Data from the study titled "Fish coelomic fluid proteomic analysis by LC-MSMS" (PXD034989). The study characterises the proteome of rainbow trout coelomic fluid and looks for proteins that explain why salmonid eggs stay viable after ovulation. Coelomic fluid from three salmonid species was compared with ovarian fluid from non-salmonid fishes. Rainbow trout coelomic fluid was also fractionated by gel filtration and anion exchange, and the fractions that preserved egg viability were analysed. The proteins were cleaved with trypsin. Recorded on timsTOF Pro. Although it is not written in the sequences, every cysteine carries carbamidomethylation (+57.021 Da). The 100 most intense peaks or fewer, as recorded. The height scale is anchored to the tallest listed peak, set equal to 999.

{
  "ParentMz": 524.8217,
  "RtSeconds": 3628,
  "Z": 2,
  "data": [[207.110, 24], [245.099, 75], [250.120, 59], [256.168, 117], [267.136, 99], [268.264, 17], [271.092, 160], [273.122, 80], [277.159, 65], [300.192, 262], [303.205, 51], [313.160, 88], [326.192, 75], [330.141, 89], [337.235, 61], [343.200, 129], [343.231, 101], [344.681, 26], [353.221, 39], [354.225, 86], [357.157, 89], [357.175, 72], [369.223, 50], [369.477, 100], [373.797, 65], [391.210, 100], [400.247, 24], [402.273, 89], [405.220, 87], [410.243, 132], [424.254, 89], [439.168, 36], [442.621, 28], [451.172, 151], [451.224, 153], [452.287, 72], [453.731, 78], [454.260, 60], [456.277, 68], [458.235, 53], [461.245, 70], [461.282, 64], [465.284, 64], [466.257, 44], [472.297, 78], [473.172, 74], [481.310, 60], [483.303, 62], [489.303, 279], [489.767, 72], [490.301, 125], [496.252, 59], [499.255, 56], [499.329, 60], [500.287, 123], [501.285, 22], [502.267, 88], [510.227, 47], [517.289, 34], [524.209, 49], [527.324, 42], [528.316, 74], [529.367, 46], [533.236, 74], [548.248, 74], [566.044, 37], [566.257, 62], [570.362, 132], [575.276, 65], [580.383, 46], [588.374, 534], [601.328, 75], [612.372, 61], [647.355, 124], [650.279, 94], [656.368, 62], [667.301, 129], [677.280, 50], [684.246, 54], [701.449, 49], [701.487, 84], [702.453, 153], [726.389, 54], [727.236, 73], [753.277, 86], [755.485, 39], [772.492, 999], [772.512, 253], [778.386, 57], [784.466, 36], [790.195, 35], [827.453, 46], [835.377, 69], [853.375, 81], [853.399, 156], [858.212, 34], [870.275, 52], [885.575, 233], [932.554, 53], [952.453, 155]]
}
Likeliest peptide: YLALVSVGVK
Match confidence: near certain, 99%
Next best: none in contention
Monoisotopic mass: 1047.6328 Da; Protein match: Complement factor H-like (LOC116046164, A0A8C9X943); Position in protein: 348-357; Order not fixed by the main ion series: G8-K10
Ion assignments: 256.168 internal VGV | 277.159 b2 | 300.192 internal LVS | 303.205 y3 | 343.200 internal VSVG | 402.273 y4 | 461.282 b4 | 489.303 y5 | 570.362 y6-H2O | 588.374 y6 | 701.449 y7 | 772.492 y8 | 885.575 y9